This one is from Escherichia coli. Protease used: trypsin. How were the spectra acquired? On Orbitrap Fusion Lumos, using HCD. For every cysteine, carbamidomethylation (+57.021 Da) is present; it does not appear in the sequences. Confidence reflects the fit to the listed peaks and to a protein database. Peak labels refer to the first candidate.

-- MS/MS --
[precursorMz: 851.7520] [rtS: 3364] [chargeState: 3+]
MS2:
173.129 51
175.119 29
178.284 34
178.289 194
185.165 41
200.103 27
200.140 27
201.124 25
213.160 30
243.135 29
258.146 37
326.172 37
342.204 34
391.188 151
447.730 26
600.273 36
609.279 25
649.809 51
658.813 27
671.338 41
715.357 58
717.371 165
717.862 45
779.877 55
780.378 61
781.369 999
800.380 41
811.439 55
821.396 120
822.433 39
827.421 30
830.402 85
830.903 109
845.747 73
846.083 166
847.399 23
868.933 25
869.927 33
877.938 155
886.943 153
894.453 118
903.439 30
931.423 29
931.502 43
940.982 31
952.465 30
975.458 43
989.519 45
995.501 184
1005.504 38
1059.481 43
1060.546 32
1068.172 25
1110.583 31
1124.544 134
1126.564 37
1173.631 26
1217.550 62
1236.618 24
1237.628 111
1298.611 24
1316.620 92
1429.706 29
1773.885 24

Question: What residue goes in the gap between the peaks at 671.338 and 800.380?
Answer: Gap 129.042: glutamate (E), residue mass 129.043.

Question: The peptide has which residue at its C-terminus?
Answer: Arginine (R).

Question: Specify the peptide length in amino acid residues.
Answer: The peptide is 22 residues long.

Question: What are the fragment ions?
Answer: 175.119: y1 +R, 781.369: y6, 391.188: y6++, 894.453: y7 +L, 447.730: y7++, 995.501: y8 +T, 1124.544: y9 +E, 1237.628: y10 +L, 200.140: b2 +AK, 671.338: b6, 800.380: b7 +E, 931.423: b8 +M, 1059.481: b9 +Q, 1217.550: b11 +GT, 609.279: b11++, 1316.620: b12 +V, 658.813: b12++, 1429.706: b13 +L, 715.357: b13++, 779.877: b14++ +E, 830.402: b15++ +T, 886.943: b16++ +L, 717.371: y6-CH4SO, 931.502: y8-CH4SO, 1060.546: y9-CH4SO, 1173.631: y10-CH4SO, 600.273: b11-H2O++, 1298.611: b12-H2O, 649.809: b12-H2O++, 821.396: b15-H2O++, 877.938: b16-H2O++, 845.747: precursor-H2O+++, 846.083: precursor-NH3+++, 173.129: internal-TV-CO, 185.165: internal-VL-CO, 201.124: internal-TV, 213.160: internal-VL, 243.135: internal-IE, 258.146: internal-KE, 342.204: internal-VLE, 780.378: b14++ isotope, 830.903: b15++ isotope

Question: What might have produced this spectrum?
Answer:
* AKEDNIEMQGTVLETLPNTM(+15.99)FR | near certain, 99%

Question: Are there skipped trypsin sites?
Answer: 1 missed, following K2.

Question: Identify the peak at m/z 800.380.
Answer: The identity of the m/z 800.380 peak is b7: the first 7 residues (AKEDNIE), charge 1+.